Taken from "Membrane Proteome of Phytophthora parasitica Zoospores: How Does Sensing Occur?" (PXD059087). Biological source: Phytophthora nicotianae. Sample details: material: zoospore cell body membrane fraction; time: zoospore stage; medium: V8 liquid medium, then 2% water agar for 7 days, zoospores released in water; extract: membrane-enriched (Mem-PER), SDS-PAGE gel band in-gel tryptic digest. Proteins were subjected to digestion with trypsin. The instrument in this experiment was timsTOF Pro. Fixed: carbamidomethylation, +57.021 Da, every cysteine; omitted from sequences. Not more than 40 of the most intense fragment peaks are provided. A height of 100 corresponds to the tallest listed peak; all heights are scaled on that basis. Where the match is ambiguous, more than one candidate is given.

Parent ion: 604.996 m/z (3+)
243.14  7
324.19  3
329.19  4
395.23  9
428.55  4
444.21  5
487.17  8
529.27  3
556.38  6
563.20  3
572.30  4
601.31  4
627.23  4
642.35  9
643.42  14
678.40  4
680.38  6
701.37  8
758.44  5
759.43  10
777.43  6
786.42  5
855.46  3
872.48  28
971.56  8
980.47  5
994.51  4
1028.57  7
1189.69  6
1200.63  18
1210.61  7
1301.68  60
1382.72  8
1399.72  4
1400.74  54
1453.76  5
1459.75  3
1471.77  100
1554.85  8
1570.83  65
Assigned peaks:
243.14 b2
324.19 b3-H2O
395.23 b4-H2O
556.38 y5
572.30 y11++
643.42 y6
758.44 y7
855.46 y8-NH3
872.48 y8
971.56 y9
1028.57 y10
1200.63 y12
1301.68 y13
1382.72 y14-H2O
1400.74 y14
1453.76 y15-H2O
1471.77 y15
1570.83 y16
Best match: EIVAVTGDGVNDSPALKK
Est. probability: 0.99
Runners-up: none in contention
Modified residues: none
Chemical formula: C78H133N21O28
Explained intensity: 77%
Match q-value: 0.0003